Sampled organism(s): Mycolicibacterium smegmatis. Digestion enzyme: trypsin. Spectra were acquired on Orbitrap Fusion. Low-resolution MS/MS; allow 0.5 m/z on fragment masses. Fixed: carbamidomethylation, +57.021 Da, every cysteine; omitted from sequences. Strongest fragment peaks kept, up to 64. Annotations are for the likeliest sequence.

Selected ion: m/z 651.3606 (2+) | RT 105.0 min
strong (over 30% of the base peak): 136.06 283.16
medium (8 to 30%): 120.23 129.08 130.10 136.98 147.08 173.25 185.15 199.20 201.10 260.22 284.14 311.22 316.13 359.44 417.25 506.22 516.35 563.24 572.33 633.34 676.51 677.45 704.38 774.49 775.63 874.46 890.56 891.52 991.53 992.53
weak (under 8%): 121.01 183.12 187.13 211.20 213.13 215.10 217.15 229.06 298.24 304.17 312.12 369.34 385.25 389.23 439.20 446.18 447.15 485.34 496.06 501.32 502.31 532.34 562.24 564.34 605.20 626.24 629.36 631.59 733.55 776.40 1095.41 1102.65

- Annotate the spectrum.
  y1-H2O	129.08
Imm-Y	136.06
y1	147.08
y2	260.22
a2	283.16
b2	311.22
y3	359.44
y4	506.22
y5	563.24
y5 isotope	564.34
b5	626.24
y6	676.51
y7	775.63
y8	890.56
y9	991.53
y9 isotope	992.53

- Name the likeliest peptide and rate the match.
  FYTDVLGFVLK - 99%

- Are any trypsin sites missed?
  None.